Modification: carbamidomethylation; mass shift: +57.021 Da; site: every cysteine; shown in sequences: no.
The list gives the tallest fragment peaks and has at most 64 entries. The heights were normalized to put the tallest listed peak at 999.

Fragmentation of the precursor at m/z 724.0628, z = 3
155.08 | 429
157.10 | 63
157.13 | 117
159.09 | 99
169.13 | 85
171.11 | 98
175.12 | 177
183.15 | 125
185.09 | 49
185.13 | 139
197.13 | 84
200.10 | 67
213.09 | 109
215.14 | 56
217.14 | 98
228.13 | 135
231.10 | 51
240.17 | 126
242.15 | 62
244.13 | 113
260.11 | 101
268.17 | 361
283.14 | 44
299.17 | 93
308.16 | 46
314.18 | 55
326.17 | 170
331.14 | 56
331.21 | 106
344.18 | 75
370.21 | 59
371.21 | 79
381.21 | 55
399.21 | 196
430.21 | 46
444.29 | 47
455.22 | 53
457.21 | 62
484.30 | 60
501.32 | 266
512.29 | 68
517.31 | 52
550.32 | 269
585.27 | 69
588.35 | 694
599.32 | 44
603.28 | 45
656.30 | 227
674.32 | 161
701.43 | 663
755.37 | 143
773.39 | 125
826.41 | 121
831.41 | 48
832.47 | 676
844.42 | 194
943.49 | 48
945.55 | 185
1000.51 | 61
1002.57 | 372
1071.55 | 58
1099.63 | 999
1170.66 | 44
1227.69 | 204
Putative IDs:
- ETLMQAVAVGAPGLMISGIGVR - firm
Modified residues: none
Elemental formula: C94H164N26O28S2
Backbone bonds with an ion: 18 of 21
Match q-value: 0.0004
From protein: DNA topoisomerase 4 subunit A (parC, Q1LKD0)
Residues: 711-732
Protein's organism: Cupriavidus metallidurans
Observed mass: 2169.167 Da
What each peak is:
mz,ion
175.12,y1 +R
331.21,y3 +GV
444.29,y4 +I
501.32,y5 +G
588.35,y6 +S
701.43,y7 +I
832.47,y8 +M
945.55,y9 +L
1002.57,y10 +G
1099.63,y11 +P
550.32,y11²⁺
1170.66,y12 +A
1227.69,y13 +G
231.10,b2 +ET
344.18,b3 +L
603.28,b5 +MQ
674.32,b6 +A
773.39,b7 +V
844.42,b8 +A
943.49,b9 +V
1000.51,b10 +G
1071.55,b11 +A
314.18,y3-NH3
213.09,b2-H2O
326.17,b3-H2O
457.21,b4-H2O
585.27,b5-H2O
656.30,b6-H2O
755.37,b7-H2O
826.41,b8-H2O
155.08,int. PG
157.10,int. VG
171.11,int. AV
197.13,int. TL-H2O
200.10,int. QA
215.14,int. TL
228.13,int. AVG
242.15,int. AVA
260.11,int. MQ
268.17,int. PGL
283.14,int. GAPG
299.17,int. QAV
331.14,int. MQA
370.21,int. QAVA
399.21,int. PGLM
430.21,int. MQAV
599.32,int. PGLMIS

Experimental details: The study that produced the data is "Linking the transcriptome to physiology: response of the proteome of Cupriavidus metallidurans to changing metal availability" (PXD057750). The sample under study is from Cupriavidus metallidurans CH34. Protein cleavage by trypsin. Measured on Orbitrap Exploris 480 (HCD).